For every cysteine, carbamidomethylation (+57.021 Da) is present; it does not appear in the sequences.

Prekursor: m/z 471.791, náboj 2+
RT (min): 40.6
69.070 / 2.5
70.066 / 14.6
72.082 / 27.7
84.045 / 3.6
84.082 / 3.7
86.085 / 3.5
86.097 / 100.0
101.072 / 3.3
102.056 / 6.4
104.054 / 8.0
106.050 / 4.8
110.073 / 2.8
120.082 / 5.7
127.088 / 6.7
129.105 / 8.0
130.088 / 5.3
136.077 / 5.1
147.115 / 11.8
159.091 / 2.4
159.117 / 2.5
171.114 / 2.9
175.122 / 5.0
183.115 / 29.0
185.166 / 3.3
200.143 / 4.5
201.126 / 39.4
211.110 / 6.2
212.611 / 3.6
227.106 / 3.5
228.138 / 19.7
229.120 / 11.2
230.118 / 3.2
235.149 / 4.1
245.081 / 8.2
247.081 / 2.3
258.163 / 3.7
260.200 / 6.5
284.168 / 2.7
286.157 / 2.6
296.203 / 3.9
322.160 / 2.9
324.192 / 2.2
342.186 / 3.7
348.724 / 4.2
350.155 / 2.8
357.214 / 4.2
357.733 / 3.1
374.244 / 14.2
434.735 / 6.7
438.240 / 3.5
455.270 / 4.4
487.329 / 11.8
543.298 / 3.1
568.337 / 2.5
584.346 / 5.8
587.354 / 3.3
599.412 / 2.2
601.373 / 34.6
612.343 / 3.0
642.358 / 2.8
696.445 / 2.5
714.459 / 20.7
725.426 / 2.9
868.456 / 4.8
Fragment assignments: 72.082 = V immonium; 84.045 = E-H2O immonium; 84.082 = K-NH3 immonium; 86.097 = L/I immonium; 102.056 = a1; 129.105 = y1-H2O; 130.088 = y1-NH3; 147.115 = y1; 200.143 = int IN-CO; 201.126 = a2; 211.110 = b2-H2O; 228.138 = int IN; 229.120 = b2; 260.200 = y2; 324.192 = b3-H2O; 357.214 = y3-NH3; 357.733 = y6++; 374.244 = y3; 438.240 = b4-H2O; 487.329 = y4; 584.346 = y5-NH3; 601.373 = y5; 714.459 = y6
Rank 1: EVININLK
Probability: 0.99
Calculated mass: 941.5546 Da | Explained intensity: 65% | Backbone bonds with an ion: 6 of 7 | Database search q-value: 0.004 | Organism: Homo sapiens | Precursor neutral mass: 941.567 Da | Peptide ends: one end was not made by the enzyme

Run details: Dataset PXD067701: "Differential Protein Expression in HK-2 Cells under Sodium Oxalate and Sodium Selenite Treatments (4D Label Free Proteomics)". Taxon: Homo sapiens. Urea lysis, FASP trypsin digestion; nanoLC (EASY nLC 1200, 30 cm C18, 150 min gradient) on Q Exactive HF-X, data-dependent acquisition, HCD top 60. Sample conditions: strain: HK-2; material: cells; treatment: sodium oxalate. Enzyme: trypsin. Dissociation method: HCD.